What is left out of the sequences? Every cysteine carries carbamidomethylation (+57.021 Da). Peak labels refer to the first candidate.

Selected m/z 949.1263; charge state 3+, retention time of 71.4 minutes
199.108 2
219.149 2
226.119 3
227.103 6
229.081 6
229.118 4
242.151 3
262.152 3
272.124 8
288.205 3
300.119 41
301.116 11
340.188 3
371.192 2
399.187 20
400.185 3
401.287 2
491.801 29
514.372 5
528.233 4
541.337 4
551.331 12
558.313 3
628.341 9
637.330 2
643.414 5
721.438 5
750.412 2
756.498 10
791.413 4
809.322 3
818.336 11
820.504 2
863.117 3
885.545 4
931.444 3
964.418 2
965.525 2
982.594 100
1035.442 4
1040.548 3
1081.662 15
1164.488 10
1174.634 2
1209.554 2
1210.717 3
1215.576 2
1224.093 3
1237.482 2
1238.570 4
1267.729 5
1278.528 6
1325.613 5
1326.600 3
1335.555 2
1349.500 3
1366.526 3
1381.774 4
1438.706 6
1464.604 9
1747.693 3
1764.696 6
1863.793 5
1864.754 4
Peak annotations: {"288.205": "y2 +IR", "401.287": "y3 +I", "514.372": "y4 +L", "643.414": "y5 +E", "756.498": "y6 +I", "885.545": "y7 +E", "982.594": "y8 +P", "491.801": "y8^2", "1081.662": "y9 +V", "541.337": "y9^2", "1210.717": "y10 +E", "1267.729": "y11 +G", "1381.774": "y12 +N", "1224.093": "y22^2", "229.081": "b2 +(+42.01)-AD", "300.119": "b3 +A", "399.187": "b4 +V", "528.233": "b5 +E", "964.418": "b9", "1035.442": "b10 +A", "1164.488": "b11 +E", "1278.528": "b12 +N", "1335.555": "b13 +G", "1464.604": "b14 +E", "818.336": "b16^2 +NG", "1764.696": "b17 +E", "1863.793": "b18 +V", "1215.576": "y22-NH3^2", "809.322": "b16-H2O^2", "1747.693": "b17-NH3", "272.124": "a3", "371.192": "a4", "199.108": "int. PE-CO", "227.103": "int. PE", "229.118": "int. VE", "301.116": "int. ENG", "340.188": "int. PEI", "400.185": "int. NGEV"}
Proposed sequence: (+42.01)-ADAVEQNGHAENGENGEVPEIELIIR, very high, 99%
Modified residues: acetylation on the N-terminus
Elemental formula: C119H189N35O46
Precursor mass error: +1.6 ppm
Backbone bonds with an ion: 20 of 25
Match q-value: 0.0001
Source protein: CLIC N-terminal domain-containing protein (PSYICH_LOCUS9145, A0A9P0CY72)
Position in protein: 2-27
Organism: Psylliodes chrysocephalus
Precursor neutral mass: 2844.357 Da
Stretches of unproven order: A1-D2, Q6-H9, I25-R26

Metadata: The material is from Psylliodes chrysocephalus. Conditions of this sample: material: whole body, adult females (pool of 4). Proteolysis was carried out with trypsin. Spectra were recorded on Q Exactive using HCD fragmentation.